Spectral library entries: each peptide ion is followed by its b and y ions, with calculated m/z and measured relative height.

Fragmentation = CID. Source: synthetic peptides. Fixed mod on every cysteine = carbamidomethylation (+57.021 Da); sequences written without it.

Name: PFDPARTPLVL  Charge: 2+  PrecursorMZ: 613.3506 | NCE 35
ion at 231.170, 3 y2
ion at 245.128, 7 b2
ion at 360.155, 28 b3
ion at 441.307, 4 y4
ion at 491.290, 5 y9²⁺
ion at 498.269, 24 b9²⁺
ion at 542.355, 3 y5
ion at 547.803, 100 b10²⁺
ion at 684.346, 7 b6
ion at 698.456, 1 y6
ion at 785.394, 8 b7
ion at 866.546, 30 y8
ion at 981.573, 20 y9
ion at 995.531, 13 b9
ion at 1094.599, 4 b10
ion at 1128.641, 1 y10

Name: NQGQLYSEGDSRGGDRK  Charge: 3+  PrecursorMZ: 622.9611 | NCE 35
ion at 209.624, 2 y3²⁺
ion at 243.109, 7 b2
ion at 300.130, 1 b3
ion at 303.214, 2 y2
ion at 388.212, 8 y7²⁺
ion at 428.189, 3 b4
ion at 474.236, 4 y9²⁺
ion at 538.758, 2 y10²⁺
ion at 541.273, 3 b5
ion at 582.274, 8 y11²⁺
ion at 663.805, 27 y12²⁺
ion at 704.336, 1 b6
ion at 720.347, 23 y13²⁺
ion at 775.417, 4 y7
ion at 782.835, 3 b15²⁺
ion at 784.377, 10 y14²⁺
ion at 812.887, 100 y15²⁺
ion at 1092.459, 2 b10

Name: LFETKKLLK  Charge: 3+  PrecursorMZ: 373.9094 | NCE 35
ion at 130.602, 2 y2²⁺
ion at 147.113, 5 y1
ion at 251.192, 2 y4²⁺
ion at 260.197, 3 y2
ion at 261.160, 14 b2
ion at 310.176, 1 b5²⁺
ion at 315.239, 1 y5²⁺
ion at 365.763, 20 y6²⁺
ion at 390.202, 2 b3
ion at 430.284, 30 y7²⁺
ion at 430.766, 19 b7²⁺
ion at 487.308, 6 b8²⁺
ion at 501.376, 3 y4
ion at 503.818, 100 y8²⁺
ion at 629.471, 1 y5
ion at 730.519, 1 y6
ion at 860.524, 1 b7

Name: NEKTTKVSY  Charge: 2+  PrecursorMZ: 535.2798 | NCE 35
ion at 182.081, 30 y1
ion at 244.093, 27 b2
ion at 248.642, 2 y4²⁺
ion at 269.113, 89 y2
ion at 287.645, 1 b5²⁺
ion at 349.690, 2 y6²⁺
ion at 368.182, 11 y3
ion at 372.188, 13 b3
ion at 401.227, 18 b7²⁺
ion at 413.737, 64 y7²⁺
ion at 444.743, 50 b8²⁺
ion at 473.235, 17 b4
ion at 478.258, 22 y8²⁺
ion at 496.277, 19 y4
ion at 574.283, 11 b5
ion at 597.324, 30 y5
ion at 698.372, 100 y6
ion at 702.378, 31 b6
ion at 801.446, 81 b7
ion at 826.467, 70 y7
ion at 888.479, 14 b8
ion at 955.509, 2 y8

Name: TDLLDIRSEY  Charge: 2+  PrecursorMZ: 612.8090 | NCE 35
ion at 182.081, 7 y1
ion at 217.082, 15 b2
ion at 311.124, 2 y2
ion at 330.166, 47 b3
ion at 398.156, 8 y3
ion at 414.235, 2 b7²⁺
ion at 443.250, 25 b4
ion at 457.751, 2 b8²⁺
ion at 504.772, 23 y8²⁺
ion at 522.272, 45 b9²⁺
ion at 554.257, 42 y4
ion at 558.277, 25 b5
ion at 562.285, 2 y9²⁺
ion at 667.341, 37 y5
ion at 671.361, 19 b6
ion at 782.368, 100 y6
ion at 827.462, 22 b7
ion at 895.452, 47 y7
ion at 914.494, 6 b8
ion at 1008.536, 23 y8
ion at 1043.537, 30 b9

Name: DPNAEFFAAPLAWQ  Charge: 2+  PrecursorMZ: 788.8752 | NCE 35
ion at 333.156, 13 y2
ion at 398.167, 1 b4
ion at 404.193, 5 y3
ion at 527.210, 6 b5
ion at 614.330, 100 y5
ion at 674.278, 15 b6
ion at 685.367, 42 y6
ion at 756.404, 18 y7
ion at 821.346, 14 b7
ion at 892.384, 44 b8
ion at 903.472, 14 y8
ion at 963.421, 100 b9
ion at 1050.541, 8 y9
ion at 1060.473, 1 b10
ion at 1173.557, 12 b11
ion at 1179.583, 2 y10
ion at 1244.595, 34 b12
ion at 1430.674, 21 b13

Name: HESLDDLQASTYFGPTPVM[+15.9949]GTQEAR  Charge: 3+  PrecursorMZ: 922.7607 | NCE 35
ion at 354.141, 2 b3
ion at 375.199, 6 y3
ion at 404.685, 3 y7²⁺
ion at 405.685, 5 b7²⁺
ion at 467.225, 2 b4
ion at 469.714, 5 b8²⁺
ion at 502.745, 47 y9²⁺
ion at 503.257, 44 y4
ion at 505.233, 18 b9²⁺
ion at 548.749, 3 b10²⁺
ion at 553.269, 4 y10²⁺
ion at 582.252, 6 b5
ion at 599.273, 6 b11²⁺
ion at 601.795, 100 y11²⁺
ion at 604.305, 2 y5
ion at 630.306, 66 y12²⁺
ion at 661.326, 30 y6
ion at 680.804, 5 b12²⁺
ion at 697.279, 10 b6
ion at 703.840, 91 y13²⁺
ion at 754.339, 49 b13²⁺
ion at 782.849, 70 b14²⁺
ion at 785.372, 21 y14²⁺
ion at 808.362, 45 y7
ion at 810.363, 15 b7
ion at 831.376, 2 b15²⁺
ion at 835.896, 11 y15²⁺
ion at 879.412, 24 y16²⁺
ion at 881.900, 28 b16²⁺
ion at 907.430, 8 y8
ion at 914.930, 4 y17²⁺
ion at 938.421, 24 b8
ion at 978.960, 5 y18²⁺
ion at 979.960, 17 b18²⁺
ion at 1004.483, 88 y9
ion at 1009.458, 21 b9
ion at 1035.502, 5 y19²⁺
ion at 1053.478, 22 b19²⁺
ion at 1081.989, 3 b20²⁺
ion at 1093.015, 2 y20²⁺
ion at 1096.491, 14 b10
ion at 1105.531, 10 y10
ion at 1150.529, 4 y21²⁺
ion at 1196.542, 5 b22²⁺
ion at 1197.538, 26 b11
ion at 1202.583, 85 y11
ion at 1207.071, 1 y22²⁺
ion at 1259.605, 89 y12
ion at 1261.063, 67 b23²⁺
ion at 1296.582, 29 b24²⁺
ion at 1315.108, 2 y24²⁺
ion at 1360.602, 36 b12
ion at 1406.673, 33 y13
ion at 1507.670, 47 b13
ion at 1564.691, 46 b14
ion at 1569.737, 3 y14
ion at 1670.784, 2 y15
ion at 1757.816, 1 y16
ion at 1762.792, 9 b16

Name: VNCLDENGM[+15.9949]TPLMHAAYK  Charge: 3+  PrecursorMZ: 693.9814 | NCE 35
ion at 214.119, 4 b2
ion at 310.176, 1 y2
ion at 374.149, 10 b3
ion at 381.213, 1 y3
ion at 452.250, 1 y4
ion at 465.747, 5 y8²⁺
ion at 487.233, 4 b4
ion at 516.271, 3 y9²⁺
ion at 589.309, 4 y5
ion at 602.260, 13 b5
ion at 618.299, 9 y11²⁺
ion at 675.321, 17 y12²⁺
ion at 720.350, 1 y6
ion at 731.303, 9 b6
ion at 739.842, 20 y13²⁺
ion at 797.355, 72 y14²⁺
ion at 833.434, 1 y7
ion at 845.346, 5 b7
ion at 853.897, 63 y15²⁺
ion at 885.884, 2 b16²⁺
ion at 902.367, 3 b8
ion at 930.487, 7 y8
ion at 933.913, 100 y16²⁺
ion at 967.416, 1 b17²⁺
ion at 990.934, 11 y17²⁺
ion at 1031.534, 3 y9